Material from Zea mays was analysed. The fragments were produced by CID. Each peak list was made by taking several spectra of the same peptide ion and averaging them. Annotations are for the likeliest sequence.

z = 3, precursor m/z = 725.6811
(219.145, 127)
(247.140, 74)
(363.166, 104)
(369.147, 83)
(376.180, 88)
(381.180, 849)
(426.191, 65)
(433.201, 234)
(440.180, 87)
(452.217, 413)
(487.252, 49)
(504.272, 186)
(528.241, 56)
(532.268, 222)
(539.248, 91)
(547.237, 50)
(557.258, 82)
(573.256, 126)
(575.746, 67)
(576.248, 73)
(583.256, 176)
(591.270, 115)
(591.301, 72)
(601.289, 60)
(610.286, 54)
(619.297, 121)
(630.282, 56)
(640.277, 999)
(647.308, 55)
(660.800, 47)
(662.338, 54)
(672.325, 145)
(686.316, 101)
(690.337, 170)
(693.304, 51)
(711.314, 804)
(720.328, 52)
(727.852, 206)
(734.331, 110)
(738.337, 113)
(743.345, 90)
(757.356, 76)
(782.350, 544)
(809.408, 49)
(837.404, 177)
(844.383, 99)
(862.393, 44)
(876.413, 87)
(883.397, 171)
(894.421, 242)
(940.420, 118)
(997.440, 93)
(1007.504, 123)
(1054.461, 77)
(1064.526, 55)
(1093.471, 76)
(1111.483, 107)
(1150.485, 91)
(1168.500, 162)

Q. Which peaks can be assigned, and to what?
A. a2 = 219.145, b2 = 247.140, internal SAFG = 363.166, b3 = 376.180, y4 = 381.180, b4 = 433.201, y5 = 452.217, a5 = 504.272, b5 = 532.268, y14-H2O++ = 547.237, y15-H2O++ = 575.746, y15-H2O++ iso1 = 576.248, y6 = 583.256, a6 = 591.301, b6-H2O = 601.289, b6 = 619.297, y7 = 640.277, y17-H2O++ = 660.800, a7 = 662.338, b7-H2O = 672.325, b7 = 690.337, y8 = 711.314, y18-H2O++ = 734.331, y18++ = 743.345, y9 = 782.350, a8 = 809.408, b8 = 837.404, b9-H2O = 876.413, y10 = 883.397, b9 = 894.421, y11 = 940.420, y12 = 997.440, b10 = 1007.504, y13 = 1054.461, b11 = 1064.526, y14-H2O = 1093.471, y14 = 1111.483, y15-H2O = 1150.485, y15 = 1168.500

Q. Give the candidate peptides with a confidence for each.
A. FVEGVSAFGLGGGGGTAAGMAPGAH (confidence 0.99)

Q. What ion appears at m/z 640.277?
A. m/z 640.277 is due to y7, that is, the last 7 residues (GMAPGAH), charge 1+.

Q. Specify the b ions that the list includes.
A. b2, b3, b4, b5, b6, b7, b8, b9, b10 and b11.